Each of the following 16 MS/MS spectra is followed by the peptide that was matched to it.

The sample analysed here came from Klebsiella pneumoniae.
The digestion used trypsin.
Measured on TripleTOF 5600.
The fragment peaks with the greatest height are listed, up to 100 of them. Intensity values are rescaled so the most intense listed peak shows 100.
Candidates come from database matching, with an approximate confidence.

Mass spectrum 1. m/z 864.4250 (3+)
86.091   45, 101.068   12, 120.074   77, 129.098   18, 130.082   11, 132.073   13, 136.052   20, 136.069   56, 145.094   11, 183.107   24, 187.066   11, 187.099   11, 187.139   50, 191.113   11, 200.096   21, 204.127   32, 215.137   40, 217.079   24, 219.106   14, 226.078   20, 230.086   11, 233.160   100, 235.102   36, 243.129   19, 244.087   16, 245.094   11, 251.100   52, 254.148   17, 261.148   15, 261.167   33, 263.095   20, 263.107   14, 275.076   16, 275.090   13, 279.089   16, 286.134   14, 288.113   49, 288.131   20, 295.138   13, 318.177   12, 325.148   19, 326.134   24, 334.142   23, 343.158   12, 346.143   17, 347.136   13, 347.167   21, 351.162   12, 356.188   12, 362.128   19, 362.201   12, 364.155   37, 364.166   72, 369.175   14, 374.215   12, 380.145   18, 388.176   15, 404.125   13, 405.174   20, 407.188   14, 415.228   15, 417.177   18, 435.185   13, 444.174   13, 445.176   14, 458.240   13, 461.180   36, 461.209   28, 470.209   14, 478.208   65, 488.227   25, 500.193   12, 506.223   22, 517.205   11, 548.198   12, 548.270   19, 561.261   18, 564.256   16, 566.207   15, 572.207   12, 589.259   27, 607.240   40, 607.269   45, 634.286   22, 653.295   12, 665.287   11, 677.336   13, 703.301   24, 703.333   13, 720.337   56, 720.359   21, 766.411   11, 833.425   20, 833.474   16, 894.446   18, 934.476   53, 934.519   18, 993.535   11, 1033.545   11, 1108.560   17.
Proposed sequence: FITADFAQVDYTDAVTILENC[Carbamidomethyl]GK - high
Theoretical neutral mass: 2590.2261 Da | Share of listed intensity explained: 24% | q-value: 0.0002 | Organism: Klebsiella pneumoniae
Annotation:
y3 +C[Carbamidomethyl]GK	364.166
y4 +N	478.208
y5 +E	607.240
y6 +L	720.337
y7 +I	833.425
y8 +T	934.476
y9 +V	1033.545
b3 +FIT	362.201
b5 +AD	548.270
b8 +FAQ	894.446
y3-17	347.136
y4-17	461.180
y6-17	703.301
b4-18	415.228
b6-18	677.336
internal ADF	334.142
internal DYT	380.145
internal ENC[Carbamidomethyl]	404.125
internal QVDY	506.223

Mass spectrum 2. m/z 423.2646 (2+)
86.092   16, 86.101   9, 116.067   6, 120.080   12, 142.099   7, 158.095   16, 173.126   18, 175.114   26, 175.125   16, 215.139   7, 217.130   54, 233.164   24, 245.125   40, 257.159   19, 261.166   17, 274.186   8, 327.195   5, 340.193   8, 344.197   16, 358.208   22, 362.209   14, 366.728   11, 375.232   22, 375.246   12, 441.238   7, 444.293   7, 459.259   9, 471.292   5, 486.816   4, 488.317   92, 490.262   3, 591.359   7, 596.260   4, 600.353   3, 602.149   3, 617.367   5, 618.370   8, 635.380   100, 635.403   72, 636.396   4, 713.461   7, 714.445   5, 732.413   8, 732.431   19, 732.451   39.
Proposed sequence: IPFLTVR - very high
Theoretical neutral mass: 844.5171 Da | Share of listed intensity explained: 55% | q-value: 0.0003
Annotation:
y1 +R	175.114
y2 +V	274.186
y3 +T	375.232
y4 +L	488.317
y5 +F	635.380
y6 +P	732.431
b3 +IPF	358.208
b4 +L	471.292
y2-17	257.159
y5-18	617.367
b3-18	340.193
internal LT	215.139
internal PF-28	217.130
internal PF	245.125
internal PFLT	459.259
immonium F	120.080

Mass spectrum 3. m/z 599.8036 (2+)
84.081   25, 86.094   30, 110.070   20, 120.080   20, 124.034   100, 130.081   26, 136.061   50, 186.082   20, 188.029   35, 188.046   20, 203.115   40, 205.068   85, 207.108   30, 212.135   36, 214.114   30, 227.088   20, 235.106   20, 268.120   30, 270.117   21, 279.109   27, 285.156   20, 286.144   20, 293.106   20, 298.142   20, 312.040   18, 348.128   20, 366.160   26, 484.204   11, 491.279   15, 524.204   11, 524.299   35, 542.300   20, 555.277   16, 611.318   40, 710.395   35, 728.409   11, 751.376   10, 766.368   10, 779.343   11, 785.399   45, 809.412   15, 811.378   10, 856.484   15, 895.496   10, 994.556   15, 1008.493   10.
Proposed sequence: GM[Oxidation]VNAVSFMVK - high
Theoretical neutral mass: 1197.5886 Da | Share of listed intensity explained: 15% | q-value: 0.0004 | Organism: Klebsiella pneumoniae
Annotation:
y4	524.299
y9	994.556
b2 +GM[Oxidation]	205.068
immonium K-17	84.081
immonium F	120.080

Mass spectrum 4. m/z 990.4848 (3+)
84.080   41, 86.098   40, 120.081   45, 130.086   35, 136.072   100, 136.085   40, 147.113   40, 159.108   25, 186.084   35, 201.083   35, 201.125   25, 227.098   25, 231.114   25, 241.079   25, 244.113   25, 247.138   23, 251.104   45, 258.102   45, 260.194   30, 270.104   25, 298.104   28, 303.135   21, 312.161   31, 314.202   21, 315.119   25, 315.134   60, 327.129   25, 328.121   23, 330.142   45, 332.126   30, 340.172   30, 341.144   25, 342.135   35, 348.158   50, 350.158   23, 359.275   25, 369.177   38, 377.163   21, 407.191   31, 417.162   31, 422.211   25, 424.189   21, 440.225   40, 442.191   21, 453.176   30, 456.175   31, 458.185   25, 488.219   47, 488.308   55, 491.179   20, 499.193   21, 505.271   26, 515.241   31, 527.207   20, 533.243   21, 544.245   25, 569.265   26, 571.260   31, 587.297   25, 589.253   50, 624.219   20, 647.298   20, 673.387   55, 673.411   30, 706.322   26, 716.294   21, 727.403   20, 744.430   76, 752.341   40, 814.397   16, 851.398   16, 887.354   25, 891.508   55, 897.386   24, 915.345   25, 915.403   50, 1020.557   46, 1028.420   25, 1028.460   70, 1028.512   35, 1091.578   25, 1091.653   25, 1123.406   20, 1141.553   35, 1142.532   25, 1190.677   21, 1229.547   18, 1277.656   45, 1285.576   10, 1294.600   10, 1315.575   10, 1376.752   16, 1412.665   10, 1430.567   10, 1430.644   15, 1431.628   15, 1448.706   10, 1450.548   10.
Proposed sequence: KDDTEYYLLSSDYVSVAEFAGQEVLK - very high
Theoretical neutral mass: 2968.4230 Da | Share of listed intensity explained: 36% | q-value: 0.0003
Annotation:
y1 +K	147.113
y2 +L	260.194
y4 +EV	488.308
y6 +GQ	673.387
y7 +A	744.430
y8 +F	891.508
y10 +AE	1091.578
y12 +SV	1277.656
y13 +V	1376.752
b5	589.253
b7(2+) +YY	458.185
b8 +L	1028.460
b9 +L	1141.553
b12 +SSD	1430.644
y1-17	130.086
y7-17	727.403
y25-17(2+)	1412.665
b2-17	227.098
b3-18	341.144
b3-17	342.135
b4-18	442.191
internal GQE	315.134
internal AEF	348.158
internal EYY	456.175
internal EYYL	569.265
immonium K-17	84.080
immonium L/I	86.098
immonium F	120.081

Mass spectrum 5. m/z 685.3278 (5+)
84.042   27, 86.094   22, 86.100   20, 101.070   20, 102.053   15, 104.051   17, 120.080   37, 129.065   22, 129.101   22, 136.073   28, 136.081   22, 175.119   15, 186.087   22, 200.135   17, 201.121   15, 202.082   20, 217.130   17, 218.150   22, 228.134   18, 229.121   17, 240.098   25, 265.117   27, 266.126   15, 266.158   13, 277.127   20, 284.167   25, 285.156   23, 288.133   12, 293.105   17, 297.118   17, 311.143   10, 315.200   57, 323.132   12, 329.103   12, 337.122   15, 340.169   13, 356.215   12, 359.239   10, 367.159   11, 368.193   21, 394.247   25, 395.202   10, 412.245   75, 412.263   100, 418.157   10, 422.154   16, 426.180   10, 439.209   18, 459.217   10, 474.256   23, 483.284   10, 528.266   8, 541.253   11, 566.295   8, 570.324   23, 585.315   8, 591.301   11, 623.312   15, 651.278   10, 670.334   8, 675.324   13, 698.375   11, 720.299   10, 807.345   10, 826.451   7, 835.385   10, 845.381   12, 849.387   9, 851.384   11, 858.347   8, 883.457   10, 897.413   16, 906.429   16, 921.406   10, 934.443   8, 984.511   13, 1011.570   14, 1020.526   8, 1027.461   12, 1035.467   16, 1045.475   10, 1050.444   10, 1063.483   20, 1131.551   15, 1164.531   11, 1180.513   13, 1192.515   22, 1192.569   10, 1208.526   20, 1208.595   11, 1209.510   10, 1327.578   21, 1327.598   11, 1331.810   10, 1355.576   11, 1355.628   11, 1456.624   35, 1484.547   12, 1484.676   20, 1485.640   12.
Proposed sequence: YEEEVDRESAFEMLQQGVQVATGQQSAPPAK - high
Theoretical neutral mass: 3421.6096 Da | Share of listed intensity explained: 34% | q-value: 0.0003
Annotation:
y2 +AK	218.150
y3 +P	315.200
y4 +P	412.263
y5 +A	483.284
y6 +S	570.324
y7 +Q	698.375
y8 +Q	826.451
y9 +G	883.457
y10 +T	984.511
b3 +YEE	422.154
b7	921.406
b8 +E	1050.444
b10 +SA	1208.526
b11 +F	1355.576
y1-18	129.101
y2-17	201.121
y4-18	394.247
a2	265.117
a10	1180.513
a11	1327.578
internal QGV	285.156
immonium L/I	86.094
immonium Q	101.070
immonium M	104.051
immonium F	120.080
immonium Y	136.073

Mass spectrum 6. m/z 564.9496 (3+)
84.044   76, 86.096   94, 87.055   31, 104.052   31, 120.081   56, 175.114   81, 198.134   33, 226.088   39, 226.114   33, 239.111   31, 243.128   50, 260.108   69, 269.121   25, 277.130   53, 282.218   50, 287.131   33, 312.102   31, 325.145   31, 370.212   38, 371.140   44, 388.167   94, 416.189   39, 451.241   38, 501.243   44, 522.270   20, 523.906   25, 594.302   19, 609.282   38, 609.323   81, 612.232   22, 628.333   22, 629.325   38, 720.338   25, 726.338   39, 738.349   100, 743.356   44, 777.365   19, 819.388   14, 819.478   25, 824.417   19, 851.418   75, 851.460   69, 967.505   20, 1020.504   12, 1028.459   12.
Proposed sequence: MQQLQNVIESAFER - very high
Theoretical neutral mass: 1691.8301 Da | Share of listed intensity explained: 49% | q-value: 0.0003 | Organism: Klebsiella pneumoniae
Annotation:
y4	522.270
y6 +ES	738.349
y7 +I	851.418
b2 +MQ	260.108
b3 +Q	388.167
b4 +L	501.243
b6 +QN	743.356
y2-17	287.131
y6-18	720.338
b3-17	371.140
b6-17	726.338
b7-18	824.417
internal QQL	370.212
immonium E-18	84.044
immonium L/I	86.096
immonium N	87.055
immonium M	104.052
immonium F	120.081

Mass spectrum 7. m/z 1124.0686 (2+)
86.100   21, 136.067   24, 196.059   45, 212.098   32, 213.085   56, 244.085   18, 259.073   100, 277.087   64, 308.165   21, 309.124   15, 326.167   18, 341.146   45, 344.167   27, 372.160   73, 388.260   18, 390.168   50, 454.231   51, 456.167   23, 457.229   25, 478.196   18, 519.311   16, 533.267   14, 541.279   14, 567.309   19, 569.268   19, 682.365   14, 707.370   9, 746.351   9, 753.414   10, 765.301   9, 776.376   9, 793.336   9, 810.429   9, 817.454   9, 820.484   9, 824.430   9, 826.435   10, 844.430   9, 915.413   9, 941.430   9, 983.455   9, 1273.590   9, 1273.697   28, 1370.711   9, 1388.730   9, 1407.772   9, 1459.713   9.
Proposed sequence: EM[Oxidation]LIADGIDPNELLSTMAAVK - high
Theoretical neutral mass: 2246.1174 Da | Share of listed intensity explained: 39% | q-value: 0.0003
Annotation:
y4	388.260
y5 +M	519.311
y7 +ST	707.370
y8 +L	820.484
y12	1273.697
y13 +D	1388.730
b2 +EM[Oxidation]	277.087
b3 +L	390.168
b7	746.351
y13-18	1370.711
b2-18	259.073
b3-18	372.160
immonium L/I	86.100

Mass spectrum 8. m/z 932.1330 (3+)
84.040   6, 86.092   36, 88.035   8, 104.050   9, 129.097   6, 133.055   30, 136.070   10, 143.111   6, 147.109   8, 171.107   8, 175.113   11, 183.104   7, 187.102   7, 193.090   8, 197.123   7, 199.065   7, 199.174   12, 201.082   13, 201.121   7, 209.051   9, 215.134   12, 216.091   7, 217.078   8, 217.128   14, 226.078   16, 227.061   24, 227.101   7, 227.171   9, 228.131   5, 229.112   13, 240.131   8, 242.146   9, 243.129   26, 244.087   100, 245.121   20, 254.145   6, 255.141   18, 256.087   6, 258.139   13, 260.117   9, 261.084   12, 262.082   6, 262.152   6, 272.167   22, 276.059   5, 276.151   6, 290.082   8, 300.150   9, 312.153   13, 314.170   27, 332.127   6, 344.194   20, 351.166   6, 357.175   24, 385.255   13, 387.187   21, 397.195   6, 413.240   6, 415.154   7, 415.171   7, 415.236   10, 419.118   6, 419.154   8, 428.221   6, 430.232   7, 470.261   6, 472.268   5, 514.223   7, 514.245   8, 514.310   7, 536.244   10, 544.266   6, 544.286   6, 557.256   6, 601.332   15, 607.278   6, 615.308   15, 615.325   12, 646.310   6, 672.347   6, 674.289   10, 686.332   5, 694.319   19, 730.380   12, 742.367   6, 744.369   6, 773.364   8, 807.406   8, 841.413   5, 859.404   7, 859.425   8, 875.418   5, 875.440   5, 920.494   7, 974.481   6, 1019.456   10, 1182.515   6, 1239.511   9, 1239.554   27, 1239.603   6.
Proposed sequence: AGIPFVAEAMEVLGGIGYC[Carbamidomethyl]EESELPR - high
Theoretical neutral mass: 2793.3354 Da | Share of listed intensity explained: 14% | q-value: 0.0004
Annotation:
y2 +PR	272.167
y3 +L	385.255
y5 +SE	601.332
y6 +E	730.380
y7 +E	859.425
y8 +C[Carbamidomethyl]	1019.456
y9 +Y	1182.515
y10 +G	1239.511
b3 +AGI	242.146
y2-17	255.141
y6-17(2+)	357.175
y7-18	841.413

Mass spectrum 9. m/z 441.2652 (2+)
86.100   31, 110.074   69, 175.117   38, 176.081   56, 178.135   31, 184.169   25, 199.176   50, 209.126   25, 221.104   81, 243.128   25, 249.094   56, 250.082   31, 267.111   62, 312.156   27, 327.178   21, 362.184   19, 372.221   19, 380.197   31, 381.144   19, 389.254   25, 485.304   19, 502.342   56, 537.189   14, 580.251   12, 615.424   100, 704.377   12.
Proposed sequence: EHLLLTR - very high
Theoretical neutral mass: 880.5131 Da | Share of listed intensity explained: 42% | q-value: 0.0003
Annotation:
y1 +R	175.117
y3 +LT	389.254
y4 +L	502.342
y5 +L	615.424
b2 +EH	267.111
b3 +L	380.197
b3-18	362.184
immonium H	110.074

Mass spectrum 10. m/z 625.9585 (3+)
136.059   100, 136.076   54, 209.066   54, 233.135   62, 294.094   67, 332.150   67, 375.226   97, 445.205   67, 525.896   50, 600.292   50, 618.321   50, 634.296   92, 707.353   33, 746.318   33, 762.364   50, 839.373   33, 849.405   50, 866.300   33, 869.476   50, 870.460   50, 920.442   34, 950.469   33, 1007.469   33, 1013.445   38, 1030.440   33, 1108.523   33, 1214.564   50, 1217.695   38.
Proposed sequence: VAM[Oxidation]LSYSTGTSGAGSDVEK - high
Theoretical neutral mass: 1874.8568 Da | Share of listed intensity explained: 29% | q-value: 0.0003
Annotation:
y3 +VEK	375.226
y6 +GSD	634.296
y8 +GA	762.364
y9 +S	849.405
y11 +GT	1007.469
y12 +T	1108.523
immonium Y	136.076

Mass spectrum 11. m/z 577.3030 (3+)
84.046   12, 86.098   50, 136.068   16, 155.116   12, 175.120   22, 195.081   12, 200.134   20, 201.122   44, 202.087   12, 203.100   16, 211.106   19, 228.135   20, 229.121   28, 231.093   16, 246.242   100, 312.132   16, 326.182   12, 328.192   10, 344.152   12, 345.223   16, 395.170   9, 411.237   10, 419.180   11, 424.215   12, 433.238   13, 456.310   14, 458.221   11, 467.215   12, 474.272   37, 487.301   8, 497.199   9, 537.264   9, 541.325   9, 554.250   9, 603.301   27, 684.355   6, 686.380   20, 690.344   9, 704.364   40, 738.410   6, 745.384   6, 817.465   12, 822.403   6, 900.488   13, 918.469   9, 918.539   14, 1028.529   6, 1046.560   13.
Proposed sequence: NLDLDLQTLTEEAVR - very high
Theoretical neutral mass: 1728.8894 Da | Share of listed intensity explained: 40% | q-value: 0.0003 | Organism: Klebsiella pneumoniae
Annotation:
y1 +R	175.120
y3 +AV	345.223
y4 +E	474.272
y5 +E	603.301
y6 +T	704.364
y9 +QTL	1046.560
b2 +NL	228.135
b6	684.355
y3-17	328.192
y4-17(2+)	229.121
y8-18	900.488
y9-18	1028.529
b2-17	211.106
b5-17	554.250
immonium E-18	84.046
immonium L/I	86.098

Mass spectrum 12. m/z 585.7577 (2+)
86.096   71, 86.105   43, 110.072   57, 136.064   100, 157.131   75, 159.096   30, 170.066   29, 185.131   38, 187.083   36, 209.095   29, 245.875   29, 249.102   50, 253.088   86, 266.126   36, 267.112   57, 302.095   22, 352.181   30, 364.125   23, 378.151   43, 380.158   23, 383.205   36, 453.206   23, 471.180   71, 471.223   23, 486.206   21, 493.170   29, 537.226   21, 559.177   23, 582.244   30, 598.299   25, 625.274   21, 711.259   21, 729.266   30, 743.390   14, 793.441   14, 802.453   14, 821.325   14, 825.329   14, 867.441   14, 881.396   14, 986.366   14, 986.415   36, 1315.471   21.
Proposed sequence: ALAWEEHDEA - high
Theoretical neutral mass: 1169.4989 Da | Share of listed intensity explained: 26% | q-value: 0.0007 | Organism: Klebsiella pneumoniae
Annotation:
y4	471.180
y6 +EE	729.266
y8 +AW	986.366
b2 +AL	185.131
y6-18	711.259
a2	157.131
immonium L/I	86.096
immonium H	110.072

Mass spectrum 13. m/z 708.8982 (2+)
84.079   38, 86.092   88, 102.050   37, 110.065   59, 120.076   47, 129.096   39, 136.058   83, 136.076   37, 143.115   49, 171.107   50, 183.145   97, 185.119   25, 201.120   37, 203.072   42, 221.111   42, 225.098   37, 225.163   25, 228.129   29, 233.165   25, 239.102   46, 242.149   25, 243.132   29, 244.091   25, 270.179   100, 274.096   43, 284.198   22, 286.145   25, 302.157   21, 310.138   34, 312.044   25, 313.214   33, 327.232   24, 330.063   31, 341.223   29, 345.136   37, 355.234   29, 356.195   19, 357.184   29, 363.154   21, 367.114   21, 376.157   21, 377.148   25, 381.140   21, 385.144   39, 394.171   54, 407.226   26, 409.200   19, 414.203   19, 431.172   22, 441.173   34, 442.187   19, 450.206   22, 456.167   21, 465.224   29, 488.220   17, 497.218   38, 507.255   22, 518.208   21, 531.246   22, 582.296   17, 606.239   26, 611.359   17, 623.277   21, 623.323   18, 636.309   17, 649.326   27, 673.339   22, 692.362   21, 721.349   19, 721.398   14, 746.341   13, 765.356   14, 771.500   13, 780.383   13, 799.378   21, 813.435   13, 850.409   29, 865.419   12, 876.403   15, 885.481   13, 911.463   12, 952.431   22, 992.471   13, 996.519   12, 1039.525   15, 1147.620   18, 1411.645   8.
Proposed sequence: GLVALIEASDAMVK - high
Theoretical neutral mass: 1415.7694 Da | Share of listed intensity explained: 3% | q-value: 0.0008
Annotation:
y8	850.409
y11 +ALI	1147.620
b4	341.223

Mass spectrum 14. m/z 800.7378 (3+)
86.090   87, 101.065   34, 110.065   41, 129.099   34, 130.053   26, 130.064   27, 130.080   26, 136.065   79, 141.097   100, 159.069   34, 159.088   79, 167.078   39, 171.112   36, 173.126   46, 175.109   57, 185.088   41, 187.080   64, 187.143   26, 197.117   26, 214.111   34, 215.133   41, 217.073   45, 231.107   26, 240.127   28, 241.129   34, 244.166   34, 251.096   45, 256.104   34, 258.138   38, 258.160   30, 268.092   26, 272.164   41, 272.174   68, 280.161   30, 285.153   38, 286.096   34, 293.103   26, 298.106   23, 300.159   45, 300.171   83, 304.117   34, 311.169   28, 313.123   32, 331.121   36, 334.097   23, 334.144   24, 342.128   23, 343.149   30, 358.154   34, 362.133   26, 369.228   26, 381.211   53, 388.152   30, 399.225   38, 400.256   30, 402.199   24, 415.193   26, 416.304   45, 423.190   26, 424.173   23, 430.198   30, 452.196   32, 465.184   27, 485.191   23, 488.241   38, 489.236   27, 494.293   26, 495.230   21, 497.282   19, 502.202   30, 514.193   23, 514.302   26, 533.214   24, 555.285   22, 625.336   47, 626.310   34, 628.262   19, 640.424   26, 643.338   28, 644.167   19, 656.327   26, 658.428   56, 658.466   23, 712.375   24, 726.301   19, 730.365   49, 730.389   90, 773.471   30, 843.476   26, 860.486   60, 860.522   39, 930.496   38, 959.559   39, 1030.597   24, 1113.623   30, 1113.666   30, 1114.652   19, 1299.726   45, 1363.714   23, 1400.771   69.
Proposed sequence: LWVASTDYTGEM[Oxidation]AVSDEILKR - high
Theoretical neutral mass: 2399.1679 Da | Share of listed intensity explained: 13% | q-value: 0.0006
Annotation:
y3 +LKR	416.304
y5 +EI	658.428
y6 +D	773.471
y7 +S	860.486
y8 +V	959.559
y9 +A	1030.597
y12 +GEM[Oxidation]	1363.714
b2 +LW	300.171
y5-18	640.424
y7-17	843.476
a2	272.174

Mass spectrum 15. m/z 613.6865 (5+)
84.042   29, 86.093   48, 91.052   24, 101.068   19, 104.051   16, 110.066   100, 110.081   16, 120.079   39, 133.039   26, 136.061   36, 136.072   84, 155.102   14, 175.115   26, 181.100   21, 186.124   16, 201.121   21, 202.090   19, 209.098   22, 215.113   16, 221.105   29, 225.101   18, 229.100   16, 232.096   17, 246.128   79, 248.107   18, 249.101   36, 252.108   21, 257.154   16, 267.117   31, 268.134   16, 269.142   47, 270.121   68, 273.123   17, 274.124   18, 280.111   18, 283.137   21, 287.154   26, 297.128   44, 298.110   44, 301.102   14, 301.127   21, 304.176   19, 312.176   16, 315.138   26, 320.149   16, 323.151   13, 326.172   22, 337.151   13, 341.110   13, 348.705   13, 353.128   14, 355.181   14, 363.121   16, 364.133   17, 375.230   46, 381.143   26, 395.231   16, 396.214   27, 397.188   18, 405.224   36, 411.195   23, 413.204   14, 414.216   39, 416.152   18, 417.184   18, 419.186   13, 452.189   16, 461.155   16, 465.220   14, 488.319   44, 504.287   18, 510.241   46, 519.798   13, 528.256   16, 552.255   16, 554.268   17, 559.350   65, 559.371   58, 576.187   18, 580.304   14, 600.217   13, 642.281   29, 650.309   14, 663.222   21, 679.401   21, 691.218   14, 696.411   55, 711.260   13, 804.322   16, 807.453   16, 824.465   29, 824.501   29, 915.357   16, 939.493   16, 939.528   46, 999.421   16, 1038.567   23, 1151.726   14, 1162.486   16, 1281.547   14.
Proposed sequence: QWVNMQDDYHC[Carbamidomethyl]IYC[Carbamidomethyl]IVDQHAITVR - high
Theoretical neutral mass: 3063.3790 Da | Share of listed intensity explained: 28% | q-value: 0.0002
Annotation:
y1 +R	175.115
y3 +TV	375.230
y4 +I	488.319
y5 +A	559.350
y6 +H	696.411
y6(2+)	348.705
y7 +Q	824.465
y8 +D	939.493
y9 +V	1038.567
y9(2+)	519.798
b2 +QW	315.138
b3 +V	414.216
b4 +N	528.256
y2-17	257.154
y6-17	679.401
y7-17	807.453
b2-18	297.128
b3-17	397.188
b4-18	510.241
b5-17	642.281
a2	287.154
internal DYH	416.152
internal DQHA	452.189
internal YHC[Carbamidomethyl]	461.155
internal DYHC[Carbamidomethyl]	576.187
immonium M	104.051

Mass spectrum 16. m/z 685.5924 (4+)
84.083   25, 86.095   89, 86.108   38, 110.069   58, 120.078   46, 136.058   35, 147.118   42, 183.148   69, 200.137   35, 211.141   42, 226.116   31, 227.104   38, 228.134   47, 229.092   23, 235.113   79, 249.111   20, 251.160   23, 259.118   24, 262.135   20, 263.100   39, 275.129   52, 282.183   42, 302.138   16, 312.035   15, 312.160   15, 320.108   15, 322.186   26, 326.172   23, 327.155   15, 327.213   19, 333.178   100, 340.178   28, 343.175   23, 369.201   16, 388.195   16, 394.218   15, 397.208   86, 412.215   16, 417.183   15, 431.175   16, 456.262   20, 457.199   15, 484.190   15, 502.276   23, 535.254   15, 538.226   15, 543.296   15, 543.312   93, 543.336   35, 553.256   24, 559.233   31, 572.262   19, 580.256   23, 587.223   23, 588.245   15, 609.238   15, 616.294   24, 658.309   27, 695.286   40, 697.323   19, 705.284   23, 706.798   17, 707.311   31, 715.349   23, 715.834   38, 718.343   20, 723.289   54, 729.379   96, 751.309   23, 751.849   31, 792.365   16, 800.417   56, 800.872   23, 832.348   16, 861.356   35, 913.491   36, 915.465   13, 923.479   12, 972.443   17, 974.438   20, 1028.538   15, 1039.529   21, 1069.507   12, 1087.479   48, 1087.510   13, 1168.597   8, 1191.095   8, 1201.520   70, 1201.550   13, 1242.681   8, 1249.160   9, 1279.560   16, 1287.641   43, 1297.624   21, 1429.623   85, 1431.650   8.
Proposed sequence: DFEGHHHLNNIDAVINLAGEPIADK - high
Theoretical neutral mass: 2738.3412 Da | Share of listed intensity explained: 38% | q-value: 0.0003 | Organism: Klebsiella pneumoniae
Annotation:
y2 +DK	262.135
y3 +A	333.178
y5 +PI	543.312
y7 +GE	729.379
y8 +A	800.417
y9 +L	913.491
b2 +DF	263.100
b6	723.289
b9 +HLN	1087.479
b10 +N	1201.520
b12 +ID	1429.623
b6-18	705.284
b12-17(2+)	706.798
a6	695.286
internal PIA	282.183
internal GEPI	397.208
immonium L/I	86.095
immonium H	110.069
immonium F	120.078